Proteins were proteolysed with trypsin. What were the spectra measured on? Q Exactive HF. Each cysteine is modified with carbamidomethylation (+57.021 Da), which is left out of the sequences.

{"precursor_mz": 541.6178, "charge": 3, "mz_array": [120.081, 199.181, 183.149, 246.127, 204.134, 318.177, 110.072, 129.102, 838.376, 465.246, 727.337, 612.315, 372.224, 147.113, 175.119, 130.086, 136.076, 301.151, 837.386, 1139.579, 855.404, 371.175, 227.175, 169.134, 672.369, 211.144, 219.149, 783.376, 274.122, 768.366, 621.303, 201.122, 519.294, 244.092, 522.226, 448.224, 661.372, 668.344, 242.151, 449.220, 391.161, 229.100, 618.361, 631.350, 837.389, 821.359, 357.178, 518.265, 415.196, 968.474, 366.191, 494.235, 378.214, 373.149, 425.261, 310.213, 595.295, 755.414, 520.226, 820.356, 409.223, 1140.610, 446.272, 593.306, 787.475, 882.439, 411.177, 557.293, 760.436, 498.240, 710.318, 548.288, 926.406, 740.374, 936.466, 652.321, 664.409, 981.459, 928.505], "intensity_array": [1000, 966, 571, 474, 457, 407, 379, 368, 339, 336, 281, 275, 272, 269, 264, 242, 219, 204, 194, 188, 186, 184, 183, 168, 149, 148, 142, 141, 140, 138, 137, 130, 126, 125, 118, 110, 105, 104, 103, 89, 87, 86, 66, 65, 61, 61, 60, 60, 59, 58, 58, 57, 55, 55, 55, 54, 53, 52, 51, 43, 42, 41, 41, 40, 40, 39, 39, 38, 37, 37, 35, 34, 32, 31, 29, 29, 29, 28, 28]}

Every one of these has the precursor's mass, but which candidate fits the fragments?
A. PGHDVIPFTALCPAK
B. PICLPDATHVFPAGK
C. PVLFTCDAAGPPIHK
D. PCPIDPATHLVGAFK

Answer: B
b and y ions with a match: 2 for A, 10 for B, 2 for C and 1 for D.

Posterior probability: 99%
Explained peaks: 110.07 H immonium; 120.08 F immonium; 129.10 y_1-H2O; 130.09 y_1-NH3; 147.11 y_1; 183.15 a_2; 204.13 y_2; 211.14 b_2; 371.18 b_3; 372.22 y_4; 378.21 y_7++; 494.24 b_9-H2O++; 519.29 y_5; 522.23 internal-PDATH; 618.36 y_6; 621.30 internal-PDATHV; 755.41 y_7; 1139.58 y_11